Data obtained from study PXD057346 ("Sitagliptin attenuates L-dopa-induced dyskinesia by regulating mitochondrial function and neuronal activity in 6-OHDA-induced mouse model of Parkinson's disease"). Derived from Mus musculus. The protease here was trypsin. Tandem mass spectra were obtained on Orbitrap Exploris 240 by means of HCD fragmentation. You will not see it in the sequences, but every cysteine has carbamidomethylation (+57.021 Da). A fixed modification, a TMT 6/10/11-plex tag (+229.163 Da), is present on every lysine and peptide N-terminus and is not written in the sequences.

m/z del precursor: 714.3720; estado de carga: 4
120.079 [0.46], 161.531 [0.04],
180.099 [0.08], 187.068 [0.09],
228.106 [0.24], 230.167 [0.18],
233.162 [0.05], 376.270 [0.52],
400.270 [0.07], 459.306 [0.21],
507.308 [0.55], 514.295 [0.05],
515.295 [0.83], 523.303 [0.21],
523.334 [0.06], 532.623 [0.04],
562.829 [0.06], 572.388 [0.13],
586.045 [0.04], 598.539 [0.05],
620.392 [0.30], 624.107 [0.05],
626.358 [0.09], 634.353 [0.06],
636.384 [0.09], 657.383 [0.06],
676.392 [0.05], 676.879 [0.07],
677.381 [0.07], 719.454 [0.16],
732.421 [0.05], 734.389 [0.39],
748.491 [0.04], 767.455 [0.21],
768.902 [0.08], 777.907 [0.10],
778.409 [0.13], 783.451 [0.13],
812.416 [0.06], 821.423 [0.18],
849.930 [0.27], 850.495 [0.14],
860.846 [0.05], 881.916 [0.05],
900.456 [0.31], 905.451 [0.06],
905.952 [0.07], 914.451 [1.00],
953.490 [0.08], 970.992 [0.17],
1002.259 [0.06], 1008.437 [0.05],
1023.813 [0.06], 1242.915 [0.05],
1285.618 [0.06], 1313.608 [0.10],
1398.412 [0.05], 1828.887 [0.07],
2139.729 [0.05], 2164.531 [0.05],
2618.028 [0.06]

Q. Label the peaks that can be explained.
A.
376.270: y1 +K
507.308: y2 +M
620.392: y3 +L
767.455: y4 +F
400.270: b2 +GL
515.295: b3 +D
626.358: b10^2+
676.879: b11^2+ +T
734.389: b12^2+ +D
777.907: b13^2+ +S
821.423: b14^2+ +S
849.930: b15^2+ +G
914.451: b16^2+ +E
970.992: b17^2+ +L
850.495: y5-CH4SO
768.902: b13-H2O^2+
812.416: b14-H2O^2+
905.451: b16-H2O^2+
187.068: int. GE
120.079: Imm-F
230.167: tag ion
677.381: b11^2+ 13C
778.409: b13^2+ 13C
905.952: b16-H2O^2+ 13C

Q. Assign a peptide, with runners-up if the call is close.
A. GLDPERIIGATDSSGELM[+15.9949]FLMK
P(correct): 90%
Alternatives: GLDPERIIGATDSSGELMFLM[+15.9949]K (10%)